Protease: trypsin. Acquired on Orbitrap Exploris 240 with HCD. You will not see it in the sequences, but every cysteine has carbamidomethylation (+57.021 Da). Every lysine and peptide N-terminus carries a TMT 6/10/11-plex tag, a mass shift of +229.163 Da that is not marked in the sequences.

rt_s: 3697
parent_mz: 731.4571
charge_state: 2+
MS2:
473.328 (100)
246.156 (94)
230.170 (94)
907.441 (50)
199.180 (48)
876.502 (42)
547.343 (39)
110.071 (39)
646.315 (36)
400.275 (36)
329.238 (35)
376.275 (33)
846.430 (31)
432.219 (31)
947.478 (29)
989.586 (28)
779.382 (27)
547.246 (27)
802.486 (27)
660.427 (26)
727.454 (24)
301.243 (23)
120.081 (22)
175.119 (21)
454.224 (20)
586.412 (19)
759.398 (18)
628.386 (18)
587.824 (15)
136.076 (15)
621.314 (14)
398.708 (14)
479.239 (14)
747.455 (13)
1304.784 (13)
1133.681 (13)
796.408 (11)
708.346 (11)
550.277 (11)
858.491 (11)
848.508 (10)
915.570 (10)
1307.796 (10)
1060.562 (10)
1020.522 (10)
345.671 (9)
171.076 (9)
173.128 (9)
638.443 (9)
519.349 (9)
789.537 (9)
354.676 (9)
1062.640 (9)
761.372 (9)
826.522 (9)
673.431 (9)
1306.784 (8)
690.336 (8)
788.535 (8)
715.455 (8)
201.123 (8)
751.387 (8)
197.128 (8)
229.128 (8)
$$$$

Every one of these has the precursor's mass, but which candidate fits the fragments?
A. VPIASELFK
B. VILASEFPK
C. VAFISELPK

The peptide is VAFISELPK (C). Count of matched b and y ions: 3 for A, 5 for B and 15 for C.

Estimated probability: 0.99
Ions assigned: {"376.275": "y1", "473.328": "y2", "586.412": "y3", "715.455": "y4", "802.486": "y5", "915.570": "y6", "1062.640": "y7", "1133.681": "y8", "329.238": "b1", "400.275": "b2", "547.343": "b3", "660.427": "b4", "747.455": "b5", "876.502": "b6", "989.586": "b7", "858.491": "b6-H2O", "301.243": "a1", "519.349": "a3", "848.508": "a6", "120.081": "imm F", "230.170": "cleaved tag"}